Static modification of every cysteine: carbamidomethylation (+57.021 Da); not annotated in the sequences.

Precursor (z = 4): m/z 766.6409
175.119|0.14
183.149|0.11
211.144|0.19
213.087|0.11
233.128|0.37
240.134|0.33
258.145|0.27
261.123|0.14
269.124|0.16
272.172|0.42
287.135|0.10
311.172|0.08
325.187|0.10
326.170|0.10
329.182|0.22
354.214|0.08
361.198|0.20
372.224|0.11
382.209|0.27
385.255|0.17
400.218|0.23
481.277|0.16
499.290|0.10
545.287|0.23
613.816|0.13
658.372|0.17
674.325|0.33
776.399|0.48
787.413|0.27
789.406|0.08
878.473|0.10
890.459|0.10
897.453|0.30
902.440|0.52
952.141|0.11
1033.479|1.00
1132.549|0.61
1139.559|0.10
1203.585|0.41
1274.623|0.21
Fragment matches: 175.119 = y1, 183.149 = a2, 211.144 = b2, 326.170 = internal PDL, 361.198 = y2, 613.816 = y10++, 674.325 = y5, 776.399 = y13++, 890.459 = y15++, 897.453 = y24+++
Likeliest peptide: IPYPDLAEDAAKLDPVEAPLRDPSEWR [good]
Modified residues: none
Formula: C138H211N35O44
Precursor mass error: -0.1 ppm
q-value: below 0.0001
Source protein: Isoquinoline 1-oxidoreductase, beta subunit, putative (SPO2827, Q5LPM1)
Organism: Ruegeria pomeroyi

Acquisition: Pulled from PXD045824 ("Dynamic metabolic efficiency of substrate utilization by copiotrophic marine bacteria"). The study covers Alteromonas macleodii and Ruegeria pomeroyi DSS-3. Peptides were produced with trypsin as the protease. Instrument = Orbitrap Fusion.